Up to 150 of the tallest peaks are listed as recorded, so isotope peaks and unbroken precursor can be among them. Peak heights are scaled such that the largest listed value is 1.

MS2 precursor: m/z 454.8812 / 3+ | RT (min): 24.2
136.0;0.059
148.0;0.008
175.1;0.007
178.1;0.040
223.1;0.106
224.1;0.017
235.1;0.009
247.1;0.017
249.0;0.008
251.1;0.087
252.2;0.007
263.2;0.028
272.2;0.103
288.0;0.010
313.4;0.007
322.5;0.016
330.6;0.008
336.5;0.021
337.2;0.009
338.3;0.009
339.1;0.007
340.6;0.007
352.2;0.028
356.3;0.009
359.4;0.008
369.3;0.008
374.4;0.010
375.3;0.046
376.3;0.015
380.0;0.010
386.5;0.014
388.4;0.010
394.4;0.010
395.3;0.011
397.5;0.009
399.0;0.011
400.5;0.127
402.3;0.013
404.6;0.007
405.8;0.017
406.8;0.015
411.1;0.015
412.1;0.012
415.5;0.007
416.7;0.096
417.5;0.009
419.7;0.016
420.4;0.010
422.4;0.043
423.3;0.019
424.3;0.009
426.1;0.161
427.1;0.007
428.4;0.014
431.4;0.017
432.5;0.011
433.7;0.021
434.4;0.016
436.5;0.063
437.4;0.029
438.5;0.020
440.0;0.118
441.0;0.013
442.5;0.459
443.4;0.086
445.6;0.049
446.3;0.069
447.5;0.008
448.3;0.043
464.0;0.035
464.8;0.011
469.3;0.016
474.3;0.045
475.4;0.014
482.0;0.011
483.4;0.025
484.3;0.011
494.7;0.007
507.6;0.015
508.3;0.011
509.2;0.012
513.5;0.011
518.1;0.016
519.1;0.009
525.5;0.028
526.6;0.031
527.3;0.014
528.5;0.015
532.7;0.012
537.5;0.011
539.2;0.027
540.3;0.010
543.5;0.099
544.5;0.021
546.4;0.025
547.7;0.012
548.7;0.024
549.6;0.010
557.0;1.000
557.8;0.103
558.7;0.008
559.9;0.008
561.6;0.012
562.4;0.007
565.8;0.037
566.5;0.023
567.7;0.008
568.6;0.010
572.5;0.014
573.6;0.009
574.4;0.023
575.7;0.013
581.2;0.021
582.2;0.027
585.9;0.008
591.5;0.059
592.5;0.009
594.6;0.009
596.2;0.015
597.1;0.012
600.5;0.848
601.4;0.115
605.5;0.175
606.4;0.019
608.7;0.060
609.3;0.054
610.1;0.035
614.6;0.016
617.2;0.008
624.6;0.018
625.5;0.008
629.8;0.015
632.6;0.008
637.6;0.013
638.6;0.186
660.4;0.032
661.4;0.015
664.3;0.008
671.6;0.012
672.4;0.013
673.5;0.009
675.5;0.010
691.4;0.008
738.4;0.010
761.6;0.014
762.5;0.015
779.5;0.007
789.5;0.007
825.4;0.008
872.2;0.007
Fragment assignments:
* 375.3 = y_3 +KVE
* 474.3 = y_4 +V
* 660.4 = y_5 +W
* 464.0 = y_7(2+) +HE
* 557.0 = y_9(2+) +GE
* 600.5 = y_10(2+) +S
* 251.1 = b_2 +YS
* 352.2 = b_6(2+)
* 223.1 = a_2
* 400.5 = y_10(3+) or b_10-17(3+)
* 376.3 = y_3 isotope
* 475.4 = y_4 isotope
* 661.4 = y_5 isotope
First choice: YSGEHEWVKVE
Posterior probability: 99%
Other contenders: -
Elemental formula: C62H87N15O20 | Theoretical neutral mass: 1361.6252 Da | Bond coverage: 6 of 10 | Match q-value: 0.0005 | From protein: Glycine cleavage system H protein (gcvH, O32174) | Protein positions: 9-19 | Species: Bacillus subtilis | Order not fixed by the main ion series: G3-E4, H5-E6, K9-E11

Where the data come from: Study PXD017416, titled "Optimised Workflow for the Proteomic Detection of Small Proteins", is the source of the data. Source organism: Bacillus subtilis subsp. subtilis str. 168. Recorded for this sample: strain: 168 trp+; material: cells (intracellular proteins); extract: Arg-C digest; method: LTQ Orbitrap Elite, CID. MS2 fragmentation method: CID. MS2 resolution: low (0.5 m/z tolerance).